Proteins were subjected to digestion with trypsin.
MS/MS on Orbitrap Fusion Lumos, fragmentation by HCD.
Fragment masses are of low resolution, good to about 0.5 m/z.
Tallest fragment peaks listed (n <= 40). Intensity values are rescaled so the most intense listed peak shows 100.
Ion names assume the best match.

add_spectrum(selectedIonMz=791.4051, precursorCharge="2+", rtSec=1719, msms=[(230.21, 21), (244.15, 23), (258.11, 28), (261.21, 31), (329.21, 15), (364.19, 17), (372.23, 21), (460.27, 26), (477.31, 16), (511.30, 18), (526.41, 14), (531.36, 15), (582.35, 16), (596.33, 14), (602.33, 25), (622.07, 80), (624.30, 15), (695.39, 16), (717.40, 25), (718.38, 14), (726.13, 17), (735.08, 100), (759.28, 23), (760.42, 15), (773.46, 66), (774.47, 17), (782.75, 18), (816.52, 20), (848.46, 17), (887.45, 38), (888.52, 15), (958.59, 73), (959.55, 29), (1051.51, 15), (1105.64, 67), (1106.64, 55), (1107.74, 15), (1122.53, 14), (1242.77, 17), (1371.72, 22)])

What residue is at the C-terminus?
It is lysine (K).

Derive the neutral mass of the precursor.
The neutral mass is 1580.796 Da, from (m/z − 1.00728) × 2.

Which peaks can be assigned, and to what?
y3 +GGK (261.21); y5 +AQ (460.27); y6 +A (531.36); y7 +A (602.33); y8 +D (717.40); y9 +V (816.52); y10 +A (887.45); y11 +A (958.59); y12 +F (1105.64); y13 +H (1242.77); y13 2+ (622.07); y14 +E (1371.72); y15 2+ +P (735.08); b4 (477.31); b5 +F (624.30); b6 +A (695.39); b10 (1051.51); b10 2+ (526.41); b11 +A (1122.53); y3-NH3 (244.15); y4-NH3 (372.23); y15-H2O 2+ (726.13); a5 (596.33); precursor-H2O 2+ (782.75); y8 iso1 (718.38); y10 iso1 (888.52); y11 iso1 (959.55); y12 iso1 (1106.64)

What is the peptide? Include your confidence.
IPEHFAAVDAAAQGGK, 0.99

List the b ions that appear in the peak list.
b4, b5, b6, b10 and b11.

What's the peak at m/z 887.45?
m/z 887.45: y10, the last 10 residues (AVDAAAQGGK), charge 1+.

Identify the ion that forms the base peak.
For m/z 735.08, the assignment is y15 2+: the last 15 residues (PEHFAAVDAAAQGGK), charge 2+.